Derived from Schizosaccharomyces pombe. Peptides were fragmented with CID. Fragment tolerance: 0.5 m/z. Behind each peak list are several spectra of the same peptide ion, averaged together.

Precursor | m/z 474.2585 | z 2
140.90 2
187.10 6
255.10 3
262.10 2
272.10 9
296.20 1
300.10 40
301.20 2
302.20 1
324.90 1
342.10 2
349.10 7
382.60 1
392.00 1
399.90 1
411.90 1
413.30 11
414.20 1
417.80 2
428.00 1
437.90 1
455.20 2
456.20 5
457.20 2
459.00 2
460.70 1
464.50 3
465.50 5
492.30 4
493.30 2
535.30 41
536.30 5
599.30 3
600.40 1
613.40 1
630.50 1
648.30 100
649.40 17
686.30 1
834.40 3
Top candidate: LWLWSSR (99%)
Modified residues: none
Elemental formula: C46H66N12O10
Theoretical neutral mass: 946.5025 Da
Explained intensity: 82%
Cleavages seen: 5 of 6
Residues the ladder does not order: S6-R7
Identified fragments:
y2	262.10
a2	272.10
b2	300.10
y3	349.10
b3	413.30
b3 isotope	414.20
y4	535.30
y4 isotope	536.30
b4	599.30
b4 isotope	600.40
y5	648.30
y5 isotope	649.40
y6	834.40